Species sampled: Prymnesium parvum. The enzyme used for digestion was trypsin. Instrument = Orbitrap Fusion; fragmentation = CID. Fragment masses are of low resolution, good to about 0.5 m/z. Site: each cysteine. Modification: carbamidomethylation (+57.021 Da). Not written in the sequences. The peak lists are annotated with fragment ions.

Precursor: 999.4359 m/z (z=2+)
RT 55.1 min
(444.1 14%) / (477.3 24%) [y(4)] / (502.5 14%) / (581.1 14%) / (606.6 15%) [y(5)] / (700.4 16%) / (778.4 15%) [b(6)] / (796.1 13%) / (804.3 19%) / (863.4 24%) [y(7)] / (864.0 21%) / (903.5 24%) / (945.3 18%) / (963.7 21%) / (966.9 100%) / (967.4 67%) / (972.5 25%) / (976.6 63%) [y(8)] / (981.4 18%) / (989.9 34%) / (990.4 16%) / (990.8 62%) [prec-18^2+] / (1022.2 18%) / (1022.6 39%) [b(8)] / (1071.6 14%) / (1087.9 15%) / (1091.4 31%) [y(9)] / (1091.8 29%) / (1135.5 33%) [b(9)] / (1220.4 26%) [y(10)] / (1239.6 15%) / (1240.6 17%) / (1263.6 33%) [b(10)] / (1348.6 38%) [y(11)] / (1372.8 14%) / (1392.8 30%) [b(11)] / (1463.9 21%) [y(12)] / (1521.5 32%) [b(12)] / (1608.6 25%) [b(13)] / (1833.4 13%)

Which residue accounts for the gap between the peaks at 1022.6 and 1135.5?
The gap comes to 112.9. The residue that fits is leucine or isoleucine (L/I), residue mass 113.1.

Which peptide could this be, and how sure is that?
YNEQDKEDLQEESGWK
Confidence: almost certain